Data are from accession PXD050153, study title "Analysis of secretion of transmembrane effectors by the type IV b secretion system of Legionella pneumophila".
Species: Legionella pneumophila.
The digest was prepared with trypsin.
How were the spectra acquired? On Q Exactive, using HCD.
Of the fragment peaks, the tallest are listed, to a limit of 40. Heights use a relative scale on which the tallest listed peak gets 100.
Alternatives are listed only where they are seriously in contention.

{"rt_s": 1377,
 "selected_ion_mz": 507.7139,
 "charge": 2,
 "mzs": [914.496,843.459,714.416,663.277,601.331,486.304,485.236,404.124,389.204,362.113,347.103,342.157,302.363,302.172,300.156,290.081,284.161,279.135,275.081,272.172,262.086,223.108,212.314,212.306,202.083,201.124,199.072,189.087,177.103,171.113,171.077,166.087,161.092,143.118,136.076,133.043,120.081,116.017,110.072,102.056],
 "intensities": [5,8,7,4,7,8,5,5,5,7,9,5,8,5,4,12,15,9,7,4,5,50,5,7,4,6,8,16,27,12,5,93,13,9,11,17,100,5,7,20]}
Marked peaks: y1 at 166.087 | y2 at 223.108 | b2 at 189.087 | b3 at 302.172 | b4 at 389.204 | b6 at 663.277 | b2-H2O at 171.077 | b3-H2O at 284.161 | b5-H2O at 485.236 | a2 at 161.092 | internal SI at 201.124 | internal SN at 202.083 | internal C(cam)E-CO at 262.086 | internal NC(cam) at 275.081 | internal C(cam)E at 290.081 | internal C(cam)EG at 347.103 | internal SNC(cam) at 362.113 | internal NC(cam)E at 404.124 | imm E at 102.056 | imm F at 120.081 | imm C(cam) at 133.043
Likeliest peptide: TSISNC(cam)EGF, 0.70 or TSLSNC(cam)EGF, 0.30
I/L variants: identical fragment masses.
Precursor neutral mass: 1013.413 Da